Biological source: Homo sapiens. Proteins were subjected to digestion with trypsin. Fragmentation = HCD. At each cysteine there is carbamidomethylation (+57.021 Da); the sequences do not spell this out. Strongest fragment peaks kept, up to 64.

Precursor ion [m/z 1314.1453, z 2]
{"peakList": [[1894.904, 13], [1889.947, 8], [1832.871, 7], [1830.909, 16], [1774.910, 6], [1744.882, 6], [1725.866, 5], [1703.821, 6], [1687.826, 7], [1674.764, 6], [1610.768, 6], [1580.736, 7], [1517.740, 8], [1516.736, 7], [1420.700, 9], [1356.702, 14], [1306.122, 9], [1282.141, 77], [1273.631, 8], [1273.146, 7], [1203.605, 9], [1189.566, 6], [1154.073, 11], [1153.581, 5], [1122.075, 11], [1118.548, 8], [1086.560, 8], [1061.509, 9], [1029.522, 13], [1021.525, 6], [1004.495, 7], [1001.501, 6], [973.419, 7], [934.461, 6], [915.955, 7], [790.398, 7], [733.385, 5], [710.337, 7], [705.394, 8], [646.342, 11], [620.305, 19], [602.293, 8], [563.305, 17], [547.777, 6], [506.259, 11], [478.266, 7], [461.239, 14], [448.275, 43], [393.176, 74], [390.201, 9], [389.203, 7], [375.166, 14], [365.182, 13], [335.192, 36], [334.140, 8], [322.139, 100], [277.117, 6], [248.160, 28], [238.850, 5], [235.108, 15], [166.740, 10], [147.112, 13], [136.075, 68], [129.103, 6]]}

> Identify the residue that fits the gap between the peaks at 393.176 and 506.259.
The spacing of 113.083 matches leucine or isoleucine (L/I), whose residue mass is 113.084.

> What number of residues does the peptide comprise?
Its length is 25 residues.

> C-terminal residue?
Lysine, symbol K.

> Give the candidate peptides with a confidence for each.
{"SAYALGGLGSGICPNRETLM(+15.99)DLSTK": 0.99}

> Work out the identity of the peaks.
129.103 y1-H2O, 136.075 Y immonium, 147.112 y1, 235.108 internal AY, 248.160 y2, 322.139 b3, 335.192 y3, 365.182 a4, 375.166 b4-H2O, 393.176 b4, 448.275 y4, 478.266 a5, 506.259 b5, 563.305 y5, 602.293 b7-H2O, 620.305 b7, 646.342 y6-CH4SO, 705.394 a8, 710.337 y6, 733.385 b8, 934.461 b11, 1004.495 y18²⁺, 1029.522 y20-CH4SO²⁺, 1061.509 y20²⁺, 1153.581 y22²⁺, 1189.566 b13-H2O, 1282.141 p-CH4SO²⁺, 1356.702 y12-CH4SO, 1420.700 y12, 1516.736 y13-CH4SO, 1517.740 y13-CH4SO M+1, 1580.736 y13, 1703.821 b17, 1830.909 y17-CH4SO, 1894.904 y17

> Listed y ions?
y1, y2, y3, y4, y5, y6, y12, y13, y17, y18, y20 and y22.

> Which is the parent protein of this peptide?
Carbamoyl-phosphate synthase [ammonia], mitochondrial (CPS1, P31327), residues 588 to 612.

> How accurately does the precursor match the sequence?
m/z (calc) = 1314.1438; error = +1.1 ppm.

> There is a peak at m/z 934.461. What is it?
Ion b11 is the peak at m/z 934.461: the first 11 residues (SAYALGGLGSG), charge 1+.